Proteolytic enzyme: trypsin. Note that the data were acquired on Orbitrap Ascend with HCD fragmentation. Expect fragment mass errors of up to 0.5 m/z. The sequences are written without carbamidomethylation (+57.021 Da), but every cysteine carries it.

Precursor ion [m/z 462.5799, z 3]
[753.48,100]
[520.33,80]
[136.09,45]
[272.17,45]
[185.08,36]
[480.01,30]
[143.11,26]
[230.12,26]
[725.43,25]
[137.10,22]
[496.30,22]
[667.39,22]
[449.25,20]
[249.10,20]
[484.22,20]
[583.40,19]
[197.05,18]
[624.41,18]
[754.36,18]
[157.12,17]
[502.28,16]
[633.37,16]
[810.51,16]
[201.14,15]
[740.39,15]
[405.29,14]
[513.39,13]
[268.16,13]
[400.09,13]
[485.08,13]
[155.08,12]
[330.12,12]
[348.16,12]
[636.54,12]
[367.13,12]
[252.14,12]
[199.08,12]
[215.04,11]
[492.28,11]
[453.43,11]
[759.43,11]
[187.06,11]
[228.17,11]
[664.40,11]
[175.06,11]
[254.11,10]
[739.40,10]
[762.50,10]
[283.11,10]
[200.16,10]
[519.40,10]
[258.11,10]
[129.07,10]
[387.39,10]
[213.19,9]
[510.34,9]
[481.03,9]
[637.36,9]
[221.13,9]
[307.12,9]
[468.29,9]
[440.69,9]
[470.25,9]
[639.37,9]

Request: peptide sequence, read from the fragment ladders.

For precursor m/z 462.5799 and charge 3+: neutral mass 1384.718 Da.

y-ion series, C-terminus onward, starting at 19.018 (water plus a proton):
y? 185.08: +166.06 = a gap, left open
y? 348.16: +163.08 = Y
y? 449.25: +101.09 = T
y? 520.33: +71.08 = A
y? 633.37: +113.04 = L/I
y? 762.50: +129.13 = E
Mass difference, last y ion to MH+: 623.23 = a gap, left open

The b ladder begins at 1.007 (a proton) and is read from the N-terminus:
b2 254.11: +253.10 = a gap, perhaps P + R
b4 496.30: +242.19 = a gap, perhaps E + L/I, or K/Q + N
b5 624.41: +128.11 = K/Q
b6 753.48: +129.07 = E

Together the steps give [gap 253.10][gap 242.19](K/Q)ELATY[gap 166.06], with each open stretch written as its mass. Mass does not tell L from I, so L stands for either.

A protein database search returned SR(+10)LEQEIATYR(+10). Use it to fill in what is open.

The gap of 253.10 is SR(+10), calculated 253.141.
The gap of 242.19 is LE, calculated 242.127.
The gap of 166.06 is R(+10), calculated 166.109.
The whole peptide comes to 1384.721 Da, against 1384.718 measured.

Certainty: high, 99%
Peak annotations: 753.48: b_6, 520.33: y_4, 136.09: imm Y, 185.08: y_1, 496.30: b_4, 449.25: y_3, 624.41: b_5, 754.36: b_6 13C, 502.28: y_4-H2O, 633.37: y_5, 348.16: y_2, 254.11: b_2, 762.50: y_6, 510.34: y_8++